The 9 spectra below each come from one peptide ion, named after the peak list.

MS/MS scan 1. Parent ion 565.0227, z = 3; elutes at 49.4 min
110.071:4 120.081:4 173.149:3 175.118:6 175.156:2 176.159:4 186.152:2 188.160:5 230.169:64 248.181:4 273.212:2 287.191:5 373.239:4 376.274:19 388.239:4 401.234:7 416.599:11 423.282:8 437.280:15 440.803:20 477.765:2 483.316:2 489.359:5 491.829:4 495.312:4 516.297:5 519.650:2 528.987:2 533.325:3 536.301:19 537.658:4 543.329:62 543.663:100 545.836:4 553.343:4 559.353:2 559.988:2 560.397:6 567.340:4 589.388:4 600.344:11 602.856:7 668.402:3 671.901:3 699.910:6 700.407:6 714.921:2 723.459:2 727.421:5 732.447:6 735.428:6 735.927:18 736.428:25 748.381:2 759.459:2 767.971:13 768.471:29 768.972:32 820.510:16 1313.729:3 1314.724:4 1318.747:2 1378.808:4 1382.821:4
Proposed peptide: [TMT6plex]-GTQK[TMT6plex]PYALK[TMT6plex] [90%]
Formula: C70[13C]12H136N15[15N]3O19
Protein's organism: Mus musculus
Neutral mass: 1692.046 Da
Fragment ions:
- 230.169: cleaved tag
- 287.191: b1+
- 376.274: y1+
- 388.239: b2+
- 437.280: b4++
- 489.359: y2+
- 516.297: b3+
- 559.353: prec-NH3+++
- 560.397: y3+
- 567.340: b6++
- 589.388: y6++
- 602.856: b7++
- 723.459: y4+
- 820.510: y5+

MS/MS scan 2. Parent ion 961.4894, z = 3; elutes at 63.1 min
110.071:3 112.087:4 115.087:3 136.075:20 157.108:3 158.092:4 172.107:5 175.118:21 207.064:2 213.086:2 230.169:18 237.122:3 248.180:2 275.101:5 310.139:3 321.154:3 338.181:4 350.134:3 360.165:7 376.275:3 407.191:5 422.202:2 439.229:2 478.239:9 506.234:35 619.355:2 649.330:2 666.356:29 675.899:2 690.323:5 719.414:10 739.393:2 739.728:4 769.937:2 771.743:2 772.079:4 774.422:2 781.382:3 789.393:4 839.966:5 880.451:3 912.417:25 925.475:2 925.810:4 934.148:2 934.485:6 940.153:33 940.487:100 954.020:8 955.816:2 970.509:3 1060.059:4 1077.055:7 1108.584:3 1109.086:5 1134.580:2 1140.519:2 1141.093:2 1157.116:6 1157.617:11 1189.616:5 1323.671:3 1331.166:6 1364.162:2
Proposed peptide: [Acetyl]-SYGRPPPDVEGM[Oxidation]TSLK[TMT6plex]VDNLTYR [99%]
Formula: C123[13C]4H201N32[15N]O41S
Protein's organism: Mus musculus
Neutral mass: 2881.446 Da
Fragment ions:
- 112.087: Imm-R-NH3
- 136.075: Imm-Y
- 157.108: y1-H2O+
- 158.092: y1-NH3+
- 175.118: y1+
- 230.169: cleaved tag
- 275.101: b2-H2O+
- 310.139: int. PPD
- 321.154: y2-NH3+
- 338.181: y2+
- 350.134: b3+
- 407.191: int. PPPD
- 422.202: y3-NH3+
- 439.229: y3+
- 478.239: a4+
- 506.234: b4+
- 619.355: y8++
- 649.330: y5-NH3+
- 666.356: y5+
- 675.899: y9++
- 719.414: y10++
- 769.937: y11++
- 781.382: y6+
- 880.451: y7+
- 912.417: b8+
- 940.153: prec-CH4SO+++
- 940.487: prec-CH4SO+++ isotope
- 955.816: prec-NH3+++
- 1140.519: b10+

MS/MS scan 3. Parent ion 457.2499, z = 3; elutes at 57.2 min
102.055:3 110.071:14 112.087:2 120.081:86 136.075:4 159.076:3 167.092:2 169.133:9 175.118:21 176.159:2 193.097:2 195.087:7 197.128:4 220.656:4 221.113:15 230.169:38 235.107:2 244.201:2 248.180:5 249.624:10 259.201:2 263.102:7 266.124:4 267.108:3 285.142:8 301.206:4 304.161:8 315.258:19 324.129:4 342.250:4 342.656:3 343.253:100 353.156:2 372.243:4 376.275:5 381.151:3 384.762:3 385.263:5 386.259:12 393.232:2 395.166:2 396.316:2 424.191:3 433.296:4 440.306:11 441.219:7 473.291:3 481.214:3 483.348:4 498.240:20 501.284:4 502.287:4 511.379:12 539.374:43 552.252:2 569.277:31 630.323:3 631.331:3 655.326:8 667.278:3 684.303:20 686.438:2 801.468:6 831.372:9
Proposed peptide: [TMT6plex]-IPVFDAGHER [99%]
Formula: C59[13C]4H97N16[15N]O17
Protein's organism: Mus musculus
Neutral mass: 1368.728 Da
Fragment ions:
- 102.055: Imm-E
- 110.071: Imm-H
- 112.087: Imm-R-NH3
- 120.081: Imm-F
- 167.092: int. GH-CO
- 169.133: int. PV-CO
- 175.118: y1+
- 195.087: int. GH
- 197.128: int. PV
- 221.113: y3++
- 230.169: cleaved tag
- 235.107: int. FD-CO
- 249.624: y4++
- 263.102: int. FD
- 266.124: int. AGH
- 267.108: int. HE
- 285.142: y5++
- 304.161: y2+
- 315.258: a1+
- 324.129: int. GHE
- 342.656: y6++
- 343.253: b1+
- 381.151: int. DAGH
- 395.166: int. AGHE
- 424.191: y3-NH3+
- 440.306: b2+
- 441.219: y3+
- 481.214: y4-NH3+
- 498.240: y4+
- 511.379: a3+
- 539.374: b3+
- 552.252: y5-NH3+
- 569.277: y5+
- 667.278: y6-NH3+
- 684.303: y6+
- 686.438: b4+
- 801.468: b5+
- 831.372: y7+

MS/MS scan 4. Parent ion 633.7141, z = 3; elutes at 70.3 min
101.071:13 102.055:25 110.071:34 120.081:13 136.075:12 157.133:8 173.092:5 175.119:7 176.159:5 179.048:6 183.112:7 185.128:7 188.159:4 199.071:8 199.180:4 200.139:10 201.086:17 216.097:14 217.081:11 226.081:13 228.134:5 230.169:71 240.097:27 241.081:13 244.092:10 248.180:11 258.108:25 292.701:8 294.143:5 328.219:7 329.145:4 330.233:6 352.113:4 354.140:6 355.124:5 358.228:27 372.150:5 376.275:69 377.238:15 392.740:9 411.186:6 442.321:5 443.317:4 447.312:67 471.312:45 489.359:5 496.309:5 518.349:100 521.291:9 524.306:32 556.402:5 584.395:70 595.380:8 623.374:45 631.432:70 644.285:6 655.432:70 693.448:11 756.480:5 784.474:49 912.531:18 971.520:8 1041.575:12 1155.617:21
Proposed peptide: [TMT6plex]-QLLAEQENIIAAK[TMT6plex] [99%]
Formula: C79[13C]8H149N19[15N]2O25
Protein's organism: Mus musculus
Neutral mass: 1898.120 Da
Fragment ions:
- 101.071: Imm-Q
- 102.055: Imm-E
- 157.133: int. LA-CO
- 173.092: int. AE-CO
- 185.128: int. LA
- 200.139: int. NI-CO
- 201.086: int. AE
- 216.097: int. EN-CO
- 226.081: int. EN-H2O
- 228.134: int. NI
- 230.169: cleaved tag
- 240.097: int. EQ-H2O
- 244.092: int. EN
- 258.108: int. EQ
- 329.145: int. AEQ
- 330.233: a1+
- 354.140: int. QEN-H2O
- 358.228: b1+
- 372.150: int. QEN
- 376.275: y1+
- 443.317: a2+
- 447.312: y2+
- 471.312: b2+
- 518.349: y3+
- 556.402: a3+
- 584.395: b3+
- 631.432: y4+
- 655.432: b4+
- 756.480: a5+
- 784.474: b5+
- 912.531: b6+
- 1041.575: b7+
- 1155.617: b8+

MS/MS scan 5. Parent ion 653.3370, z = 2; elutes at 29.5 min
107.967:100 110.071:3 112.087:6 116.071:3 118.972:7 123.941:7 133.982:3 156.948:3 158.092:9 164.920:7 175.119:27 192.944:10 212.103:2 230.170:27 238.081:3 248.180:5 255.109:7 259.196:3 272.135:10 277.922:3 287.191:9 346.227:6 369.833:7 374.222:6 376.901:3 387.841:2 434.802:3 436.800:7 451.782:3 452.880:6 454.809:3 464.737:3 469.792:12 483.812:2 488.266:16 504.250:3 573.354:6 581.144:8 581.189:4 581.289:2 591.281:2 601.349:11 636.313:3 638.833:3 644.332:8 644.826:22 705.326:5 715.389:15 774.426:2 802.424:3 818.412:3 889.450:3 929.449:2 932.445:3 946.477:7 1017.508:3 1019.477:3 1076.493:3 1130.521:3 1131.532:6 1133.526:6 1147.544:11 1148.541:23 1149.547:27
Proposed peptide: [TMT6plex]-GSNLNSSGANR [99%]
Formula: C48[13C]4H89N18[15N]O20
Protein's organism: Mus musculus
Neutral mass: 1304.659 Da
Fragment ions:
- 112.087: Imm-R-NH3
- 158.092: y1-NH3+
- 175.119: y1+
- 230.170: cleaved tag
- 259.196: a1+
- 272.135: y2-NH3+
- 287.191: b1+
- 346.227: a2+
- 374.222: b2+
- 488.266: b3+
- 504.250: y5+
- 573.354: a4+
- 591.281: y6+
- 601.349: b4+
- 644.332: prec-H2O++
- 644.826: prec-NH3++
- 705.326: y7+
- 715.389: b5+
- 774.426: a6+
- 802.424: b6+
- 818.412: y8+
- 889.450: b7+
- 929.449: b8-NH3+
- 932.445: y9+
- 946.477: b8+
- 1017.508: b9+
- 1019.477: y10+

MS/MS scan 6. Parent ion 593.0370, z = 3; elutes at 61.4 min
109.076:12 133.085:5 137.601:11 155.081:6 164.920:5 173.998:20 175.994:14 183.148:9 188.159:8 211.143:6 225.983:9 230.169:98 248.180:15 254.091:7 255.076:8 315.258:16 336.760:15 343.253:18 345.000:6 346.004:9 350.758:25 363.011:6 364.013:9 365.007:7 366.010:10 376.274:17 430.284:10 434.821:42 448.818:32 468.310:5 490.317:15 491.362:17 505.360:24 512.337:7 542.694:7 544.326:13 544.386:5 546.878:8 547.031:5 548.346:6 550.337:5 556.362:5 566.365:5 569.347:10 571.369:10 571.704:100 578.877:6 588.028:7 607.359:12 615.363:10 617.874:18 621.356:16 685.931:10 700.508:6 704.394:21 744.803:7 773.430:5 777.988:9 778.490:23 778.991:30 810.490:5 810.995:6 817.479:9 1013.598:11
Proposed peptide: [TMT6plex]-IK[TMT6plex]PVLM[Oxidation]MNK[TMT6plex] [99%]
Formula: C72[13C]12H148N15[15N]3O18S2
Protein's organism: Mus musculus
Neutral mass: 1776.089 Da
Fragment ions:
- 230.169: cleaved tag
- 315.258: a1+
- 343.253: b1+
- 350.758: b2++
- 376.274: y1+
- 448.818: b4++
- 490.317: y2+
- 505.360: b5++
- 571.704: prec-CH4SO+++
- 578.877: b6++
- 621.356: y3+
- 700.508: b2+
- 704.394: y4-CH4SO+
- 817.479: y5-CH4SO+
- 1013.598: y7-CH4SO+

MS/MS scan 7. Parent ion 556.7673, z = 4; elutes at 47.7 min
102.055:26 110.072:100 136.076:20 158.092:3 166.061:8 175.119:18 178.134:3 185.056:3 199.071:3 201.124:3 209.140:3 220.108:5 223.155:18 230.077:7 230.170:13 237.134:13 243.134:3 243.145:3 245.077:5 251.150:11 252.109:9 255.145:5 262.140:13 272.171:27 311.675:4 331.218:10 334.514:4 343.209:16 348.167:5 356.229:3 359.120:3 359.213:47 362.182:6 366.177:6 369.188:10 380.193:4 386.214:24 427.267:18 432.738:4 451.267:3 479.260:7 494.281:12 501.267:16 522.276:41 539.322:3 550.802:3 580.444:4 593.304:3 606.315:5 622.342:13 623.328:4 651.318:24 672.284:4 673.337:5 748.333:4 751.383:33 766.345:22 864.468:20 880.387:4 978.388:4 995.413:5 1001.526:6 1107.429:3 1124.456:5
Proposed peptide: [TMT6plex]-EYEDNDEVHIEVHNPR [99%]
Formula: C92[13C]4H143N26[15N]O34
Protein's organism: Mus musculus
Neutral mass: 2223.040 Da
Fragment ions:
- 102.055: Imm-E
- 110.072: Imm-H
- 136.076: Imm-Y
- 158.092: y1-NH3+
- 175.119: y1+
- 209.140: int. VH-CO
- 223.155: int. HI-CO
- 230.077: int. DN
- 230.170: cleaved tag
- 237.134: int. VH
- 243.134: int. IE
- 245.077: int. ED
- 251.150: int. HI
- 252.109: int. HN
- 255.145: y2-NH3+
- 262.140: y4++
- 272.171: y2+
- 311.675: y5++
- 331.218: a1+
- 334.514: y8+++
- 348.167: int. EVH-H2O
- 359.120: int. EDN
- 359.213: b1+
- 362.182: int. HIE-H2O
- 366.177: int. EVH
- 369.188: y3-NH3+
- 380.193: int. HIE
- 386.214: y3+
- 432.738: y7++
- 479.260: int. EVHI
- 494.281: a2+
- 501.267: y8++
- 522.276: b2+
- 550.802: y9++
- 606.315: y10-H2O++
- 622.342: y5+
- 623.328: a3+
- 651.318: b3+
- 672.284: b9-NH3++
- 748.333: b4-H2O+
- 751.383: y6+
- 766.345: b4+
- 864.468: y7+
- 880.387: b5+
- 978.388: b6-NH3+
- 995.413: b6+
- 1001.526: y8+
- 1107.429: b7-NH3+
- 1124.456: b7+

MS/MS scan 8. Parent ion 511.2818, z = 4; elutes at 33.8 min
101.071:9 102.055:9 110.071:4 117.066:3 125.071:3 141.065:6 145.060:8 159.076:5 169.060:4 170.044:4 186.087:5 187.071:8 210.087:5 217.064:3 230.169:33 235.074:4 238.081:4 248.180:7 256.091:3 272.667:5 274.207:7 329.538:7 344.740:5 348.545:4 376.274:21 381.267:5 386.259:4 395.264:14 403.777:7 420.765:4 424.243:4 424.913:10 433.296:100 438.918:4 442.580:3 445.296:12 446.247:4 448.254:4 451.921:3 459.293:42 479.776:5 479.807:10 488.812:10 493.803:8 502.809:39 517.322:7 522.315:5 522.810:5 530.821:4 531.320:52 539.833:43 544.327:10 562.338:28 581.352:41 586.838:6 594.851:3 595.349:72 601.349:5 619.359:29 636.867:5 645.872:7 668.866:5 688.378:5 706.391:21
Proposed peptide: [TMT6plex]-K[TMT6plex]TTQSGQM[Oxidation]SGEGK[TMT6plex] [99%]
Formula: C76[13C]12H151N20[15N]3O29S
Protein's organism: Mus musculus
Neutral mass: 2041.098 Da
Fragment ions:
- 101.071: Imm-Q
- 102.055: Imm-E
- 117.066: int. SG-CO
- 145.060: int. SG
- 159.076: int. GE-CO
- 169.060: int. GE-H2O
- 186.087: int. GQ
- 187.071: int. GE
- 217.064: int. M[Oxidation]S-H2O
- 230.169: cleaved tag
- 235.074: int. M[Oxidation]S
- 272.667: y3-H2O++
- 344.740: b2++
- 376.274: y1+
- 386.259: b3-H2O++
- 395.264: b3++
- 433.296: y2+
- 459.293: b4++
- 493.803: b5-H2O++
- 502.809: b5++
- 522.315: b6-H2O++
- 522.810: b6-NH3++
- 531.320: b6++
- 544.327: y3-H2O+
- 562.338: y3+
- 586.838: b7-NH3++
- 595.349: b7++
- 601.349: y4-H2O+
- 619.359: y4+
- 668.866: b8++
- 688.378: y5-H2O+
- 706.391: y5+

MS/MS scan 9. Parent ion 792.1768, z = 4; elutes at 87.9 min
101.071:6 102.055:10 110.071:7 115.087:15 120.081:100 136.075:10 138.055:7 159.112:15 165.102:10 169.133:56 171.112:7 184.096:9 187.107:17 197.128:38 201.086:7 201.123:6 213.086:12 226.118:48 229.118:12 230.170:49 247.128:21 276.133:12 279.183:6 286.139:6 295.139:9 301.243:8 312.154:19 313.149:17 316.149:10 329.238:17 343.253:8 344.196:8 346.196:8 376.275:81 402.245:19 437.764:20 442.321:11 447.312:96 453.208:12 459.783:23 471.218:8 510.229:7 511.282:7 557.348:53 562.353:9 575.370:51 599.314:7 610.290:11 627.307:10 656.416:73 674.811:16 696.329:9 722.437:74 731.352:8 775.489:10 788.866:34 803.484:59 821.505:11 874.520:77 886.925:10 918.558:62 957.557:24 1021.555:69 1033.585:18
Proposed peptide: [TMT6plex]-VIDVFAM[Oxidation]PQSGTGVSVEAVDPVFQAK[TMT6plex] [99%]
Formula: C137[13C]8H231N31[15N]2O43S
Protein's organism: Mus musculus
Neutral mass: 3164.678 Da
Fragment ions:
- 101.071: Imm-Q
- 102.055: Imm-E
- 120.081: Imm-F
- 159.112: int. VS-CO
- 169.133: int. PV-CO
- 171.112: int. AV
- 187.107: int. VS
- 197.128: int. PV
- 201.086: int. EA
- 201.123: int. ID-CO
- 213.086: int. DP
- 226.118: int. PQ
- 229.118: int. ID
- 230.170: cleaved tag
- 276.133: int. FQ
- 286.139: int. AVD
- 295.139: int. PQS-H2O
- 301.243: a1+
- 312.154: int. VDP
- 313.149: int. PQS
- 316.149: int. SVE
- 329.238: b1+
- 344.196: int. PVF
- 376.275: y1+
- 442.321: b2+
- 447.312: y2+
- 459.783: y6++
- 471.218: int. PQSGT
- 557.348: b3+
- 575.370: y3+
- 656.416: b4+
- 722.437: y4+
- 775.489: a5+
- 803.484: b5+
- 821.505: y5+
- 874.520: b6+
- 918.558: y6+
- 957.557: b7-CH4SO+
- 1021.555: b7+
- 1033.585: y7+

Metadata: The biological source of the sample is Mus musculus. The sample: material: CD4+ T cell blasts; extract: streptavidin affinity purification; mixed: p110δ-AviTag vs control pull-down, unstimulated vs TCR-stimulated. The digesting enzyme was trypsin. Instrument and fragmentation method: Q Exactive Plus, HCD.